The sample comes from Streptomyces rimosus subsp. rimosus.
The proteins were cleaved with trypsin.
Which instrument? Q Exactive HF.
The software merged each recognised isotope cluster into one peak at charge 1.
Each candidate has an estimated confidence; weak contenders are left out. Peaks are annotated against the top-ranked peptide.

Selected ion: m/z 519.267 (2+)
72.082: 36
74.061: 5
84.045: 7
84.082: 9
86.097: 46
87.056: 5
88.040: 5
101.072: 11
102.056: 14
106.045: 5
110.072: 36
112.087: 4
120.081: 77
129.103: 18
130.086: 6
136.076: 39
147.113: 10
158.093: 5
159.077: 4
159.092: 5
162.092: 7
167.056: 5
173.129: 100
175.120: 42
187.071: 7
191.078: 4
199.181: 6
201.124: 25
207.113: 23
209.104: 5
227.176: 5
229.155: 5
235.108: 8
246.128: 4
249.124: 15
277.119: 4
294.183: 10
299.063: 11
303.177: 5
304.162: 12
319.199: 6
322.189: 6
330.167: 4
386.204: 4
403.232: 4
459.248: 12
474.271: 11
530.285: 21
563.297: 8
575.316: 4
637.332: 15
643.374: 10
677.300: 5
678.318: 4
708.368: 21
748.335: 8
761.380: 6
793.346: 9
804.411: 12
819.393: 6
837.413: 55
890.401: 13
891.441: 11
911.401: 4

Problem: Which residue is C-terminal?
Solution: Arginine, symbol R.

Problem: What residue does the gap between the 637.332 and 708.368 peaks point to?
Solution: The distance between the peaks is 71.036, which fits the residue mass of alanine (A), 71.037.

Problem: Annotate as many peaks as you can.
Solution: 175.120 is y(1)+, 403.232 is y(3)+, 474.271 is y(4)+, 637.332 is y(5)+, 708.368 is y(6)+, 837.413 is y(7)+, 201.124 is b(2)+, 330.167 is b(3)+, 158.093 is y(1)-NH3+, 386.204 is y(3)-NH3+, 74.061 is a(1)+, 173.129 is a(2)+, 207.113 is internal AY-CO, 235.108 is internal AY, 72.082 is V immonium, 84.045 is E-H2O immonium, 86.097 is L/I immonium, 88.040 is D immonium, 102.056 is E immonium, 112.087 is R-NH3 immonium, 136.076 is Y immonium

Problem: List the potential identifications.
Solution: TVEAYAIDR
Confidence: 99%
Also possible: nothing close

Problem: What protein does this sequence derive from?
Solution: Riboflavin biosynthesis protein (ribF, A0ABY3YY44), residues 258 to 266.